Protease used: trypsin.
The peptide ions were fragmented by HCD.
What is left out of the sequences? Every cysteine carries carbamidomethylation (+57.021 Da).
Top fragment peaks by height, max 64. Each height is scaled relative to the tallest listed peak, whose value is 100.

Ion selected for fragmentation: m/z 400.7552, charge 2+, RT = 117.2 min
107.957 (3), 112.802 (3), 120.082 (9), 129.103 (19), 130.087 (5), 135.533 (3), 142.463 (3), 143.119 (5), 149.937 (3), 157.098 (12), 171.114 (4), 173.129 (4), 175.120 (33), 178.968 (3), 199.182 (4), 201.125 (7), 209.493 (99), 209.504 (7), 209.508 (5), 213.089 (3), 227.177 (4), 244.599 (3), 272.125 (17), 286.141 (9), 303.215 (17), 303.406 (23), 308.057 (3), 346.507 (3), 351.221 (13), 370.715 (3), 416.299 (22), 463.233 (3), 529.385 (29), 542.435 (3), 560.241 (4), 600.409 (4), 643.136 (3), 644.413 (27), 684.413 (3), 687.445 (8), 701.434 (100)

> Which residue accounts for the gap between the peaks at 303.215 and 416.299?
Observed difference: 113.084. Matching residue: leucine or isoleucine (L/I). Residue mass: 113.084.

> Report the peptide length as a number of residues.
7 residues in total.

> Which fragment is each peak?
175.120 y1, 303.215 y2, 416.299 y3, 529.385 y4, 644.413 y5, 701.434 y6, 351.221 y6^2, 157.098 b2, 272.125 b3, 684.413 y6-17, 129.103 a2, 199.182 int LI-28, 227.177 int LI, 286.141 int GDL

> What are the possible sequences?
VGDLIKR
Certainty: almost certain

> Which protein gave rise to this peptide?
Heat shock 70 kDa protein cognate 5 (Hsc70-5, P29845), residues 355 to 361.

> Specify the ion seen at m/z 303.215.
m/z 303.215 is identified as y2, representing the last 2 residues (KR), charge 1+.